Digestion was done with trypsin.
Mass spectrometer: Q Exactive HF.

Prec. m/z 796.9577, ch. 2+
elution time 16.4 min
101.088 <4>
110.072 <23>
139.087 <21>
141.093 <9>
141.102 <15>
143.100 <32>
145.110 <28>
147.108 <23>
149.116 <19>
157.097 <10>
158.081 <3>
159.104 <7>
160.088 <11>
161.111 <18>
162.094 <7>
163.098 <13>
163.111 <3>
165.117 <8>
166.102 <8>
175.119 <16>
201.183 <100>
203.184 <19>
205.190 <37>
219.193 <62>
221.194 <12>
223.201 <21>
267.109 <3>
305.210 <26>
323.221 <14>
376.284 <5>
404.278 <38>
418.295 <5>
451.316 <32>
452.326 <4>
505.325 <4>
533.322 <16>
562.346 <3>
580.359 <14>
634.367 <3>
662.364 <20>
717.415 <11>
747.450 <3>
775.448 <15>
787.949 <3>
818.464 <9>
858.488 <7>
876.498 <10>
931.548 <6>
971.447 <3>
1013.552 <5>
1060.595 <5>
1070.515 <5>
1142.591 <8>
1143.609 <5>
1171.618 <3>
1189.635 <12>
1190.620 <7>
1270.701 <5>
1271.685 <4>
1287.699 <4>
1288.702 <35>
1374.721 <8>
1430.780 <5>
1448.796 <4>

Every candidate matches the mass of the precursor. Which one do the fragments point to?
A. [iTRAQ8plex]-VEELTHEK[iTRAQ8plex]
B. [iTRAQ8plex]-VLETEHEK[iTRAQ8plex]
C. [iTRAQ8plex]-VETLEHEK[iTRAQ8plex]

A
Matches among the b and y ions: 14 for A, 9 for B and 12 for C.

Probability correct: 99%
Annotated peaks: y1 451.316 | y2 580.359 | y3 717.415 | y4 818.464 | y5 931.548 | y6 1060.595 | y7 1189.635 | b1 404.278 | b2 533.322 | b3 662.364 | b4 775.448 | b5 876.498 | b6 1013.552 | b7 1142.591 | y2-18 562.346 | y7-18 1171.618 | b5-18 858.488 | a1 376.284 | a2 505.325 | a3 634.367 | a4 747.450 | p-18^2 787.949 | immonium H 110.072 | cleaved tag 305.210